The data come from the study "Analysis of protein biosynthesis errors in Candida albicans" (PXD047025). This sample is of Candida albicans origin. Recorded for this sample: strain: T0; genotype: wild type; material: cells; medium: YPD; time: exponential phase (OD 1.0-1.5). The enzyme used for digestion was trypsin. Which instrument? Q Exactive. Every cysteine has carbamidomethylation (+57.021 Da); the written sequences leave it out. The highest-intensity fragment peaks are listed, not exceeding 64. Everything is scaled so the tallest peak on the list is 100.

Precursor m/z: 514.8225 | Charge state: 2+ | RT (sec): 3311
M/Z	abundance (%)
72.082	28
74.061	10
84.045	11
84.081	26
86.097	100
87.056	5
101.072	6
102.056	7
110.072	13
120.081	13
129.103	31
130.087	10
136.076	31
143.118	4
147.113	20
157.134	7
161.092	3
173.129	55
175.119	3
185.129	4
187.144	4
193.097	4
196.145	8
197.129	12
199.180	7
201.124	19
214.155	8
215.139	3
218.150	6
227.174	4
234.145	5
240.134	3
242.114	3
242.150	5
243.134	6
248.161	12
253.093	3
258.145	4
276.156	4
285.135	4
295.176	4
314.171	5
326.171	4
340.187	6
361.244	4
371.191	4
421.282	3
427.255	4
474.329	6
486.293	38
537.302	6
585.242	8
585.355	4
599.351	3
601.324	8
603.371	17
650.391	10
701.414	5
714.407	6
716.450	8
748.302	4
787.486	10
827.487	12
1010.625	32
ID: QLAIELLTK
P(correct): 99%
Mass error: +2.6 ppm
Share of listed intensity explained: 45%
Bond coverage: 7 of 8
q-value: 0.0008
Protein match: SAP domain-containing protein (CAALFM_C209040WA, A0A1D8PIF1)
Order not fixed by the main ion series: Q1-L2
Peak assignments: Imm-L/I = 86.097, y1-H2O+ = 129.103, Imm-K-NH3 = 84.081, y1+ = 147.113, y5+ = 603.371, y2+ = 248.161, Imm-E-H2O = 84.045, y7+ = 787.486, Imm-T = 74.061, y1-NH3+ = 130.087, b6-H2O+ = 650.391, a2+ = 214.155, y6+ = 716.450, Imm-E = 102.056, b5-H2O+ = 537.302, y4+ = 474.329, a1+ = 101.072, internal AIE = 314.171, b2+ = 242.150, internal LAIE = 427.255, y5-H2O+ = 585.355, y3+ = 361.244, b3-H2O+ = 295.176
Apparently also in the isolation window: SILLDPLEK (2+, m/z 514.31): b2+ = 201.124, y2+ = 276.156, y4+ = 486.293, y5+ = 601.324, y6+ = 714.407, y7+ = 827.487